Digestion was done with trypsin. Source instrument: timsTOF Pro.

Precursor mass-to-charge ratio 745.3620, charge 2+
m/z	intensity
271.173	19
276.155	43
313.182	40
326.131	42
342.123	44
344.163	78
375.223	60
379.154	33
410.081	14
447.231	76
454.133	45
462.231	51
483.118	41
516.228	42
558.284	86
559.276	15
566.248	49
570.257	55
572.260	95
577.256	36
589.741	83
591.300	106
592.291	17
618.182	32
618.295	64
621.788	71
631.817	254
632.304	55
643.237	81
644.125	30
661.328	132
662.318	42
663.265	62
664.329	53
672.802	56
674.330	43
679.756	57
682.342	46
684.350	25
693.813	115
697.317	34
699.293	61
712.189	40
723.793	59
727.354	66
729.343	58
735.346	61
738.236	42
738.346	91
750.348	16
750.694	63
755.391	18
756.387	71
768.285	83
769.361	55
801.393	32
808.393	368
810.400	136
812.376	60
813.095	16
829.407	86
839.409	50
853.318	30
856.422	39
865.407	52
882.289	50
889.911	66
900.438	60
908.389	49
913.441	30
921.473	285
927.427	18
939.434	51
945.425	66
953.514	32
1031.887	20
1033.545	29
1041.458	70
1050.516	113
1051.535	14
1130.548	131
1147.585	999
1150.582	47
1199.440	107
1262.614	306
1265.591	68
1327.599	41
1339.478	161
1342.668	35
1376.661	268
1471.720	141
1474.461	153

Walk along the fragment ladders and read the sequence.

The precursor is at m/z 745.3620, its charge is 2+, and its neutral mass is 1488.709 Da.

y series, reading in from the C-terminus, initial value water plus a proton (19.018):
y2 276.155: +257.137 = a mass that would fit E + K, or R + T
y3 462.231: +186.076 = W
y5 661.328: +199.097 = a mass that would fit A + Q
y6 808.393: +147.065 = F
y7 921.473: +113.080 = L/I
y8 1050.516: +129.043 = E
y9 1147.585: +97.069 = P
y10 1262.614: +115.029 = D
y11 1376.661: +114.047 = N
The gap from the last y ion to the whole peptide (MH+) is 113.06, which corresponds to L/I

The b-ion series, read from the N-terminus, with a start of 1.007 (one proton):
b ion 682.342: +681.335 = an open gap
b ion 829.407: +147.065 = F
b ion 900.438: +71.031 = A

Between the cleavages of b 900.438 and y 462.231, by the precursor mass: 128.05 = Q

What the steps support is LNDPELFAQW<gap 257.137>; they leave the rest open. L = Leu or Ile.

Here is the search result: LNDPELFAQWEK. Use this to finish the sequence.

EK accounts for the 257.137 gap (calc. 257.138).
Total: 1488.725 Da calculated, 1488.709 Da from the precursor.

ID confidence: 0.99
Annotated peaks: 1147.59 = y_9; 808.39 = y_6; 1262.61 = y_10; 921.47 = y_7; 1376.66 = y_11; 631.82 = y_10++; 661.33 = y_5; 1130.55 = y_9-NH3; 1050.52 = y_8; 829.41 = b_7; 812.38 = b_7-NH3; 900.44 = b_8; 664.33 = b_6-H2O; 462.23 = y_3; 682.34 = b_6; 276.16 = y_2; 326.13 = b_3-NH3